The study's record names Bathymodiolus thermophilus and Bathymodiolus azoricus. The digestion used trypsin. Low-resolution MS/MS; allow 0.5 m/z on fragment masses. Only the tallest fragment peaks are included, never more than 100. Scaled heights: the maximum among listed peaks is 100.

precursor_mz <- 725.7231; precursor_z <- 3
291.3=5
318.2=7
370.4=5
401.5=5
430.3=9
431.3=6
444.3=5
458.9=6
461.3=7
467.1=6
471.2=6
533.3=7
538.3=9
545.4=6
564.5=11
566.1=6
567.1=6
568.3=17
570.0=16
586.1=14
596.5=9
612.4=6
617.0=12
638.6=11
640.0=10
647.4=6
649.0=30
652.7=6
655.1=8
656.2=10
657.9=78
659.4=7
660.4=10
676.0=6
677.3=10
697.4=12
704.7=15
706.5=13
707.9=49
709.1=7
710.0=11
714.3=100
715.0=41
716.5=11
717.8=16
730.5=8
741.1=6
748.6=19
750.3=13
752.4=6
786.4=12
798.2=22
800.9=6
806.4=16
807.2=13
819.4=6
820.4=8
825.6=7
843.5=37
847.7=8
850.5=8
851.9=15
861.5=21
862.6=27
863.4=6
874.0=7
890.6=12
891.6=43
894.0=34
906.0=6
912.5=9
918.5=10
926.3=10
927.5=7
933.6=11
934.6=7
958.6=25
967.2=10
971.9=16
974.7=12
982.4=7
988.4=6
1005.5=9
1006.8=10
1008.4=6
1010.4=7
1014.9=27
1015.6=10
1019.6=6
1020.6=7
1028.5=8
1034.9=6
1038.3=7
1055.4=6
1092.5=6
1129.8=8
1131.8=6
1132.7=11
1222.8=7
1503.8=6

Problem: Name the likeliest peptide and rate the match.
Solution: LTFTTLALPNGLADSDGVEIK
Assignment confidence: near certain, 99%

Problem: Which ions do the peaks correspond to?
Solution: 545.4: y5, 660.4: y6, 862.6: y8, 933.6: y9, 714.3: y14++, 750.3: y15++, 806.4: y16++, 564.5: b5, 748.6: b7, 861.5: b8, 1129.8: b11, 894.0: b18++, 659.4: b6-H2O, 843.5: b8-H2O, 958.6: b9 or b19++, 934.6: y9 M+1

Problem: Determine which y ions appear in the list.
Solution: y5, y6, y8, y9, y14, y15 and y16.

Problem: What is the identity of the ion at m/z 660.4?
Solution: The peak at m/z 660.4 is assigned to y6, which represents the last 6 residues (DGVEIK), charge 1+.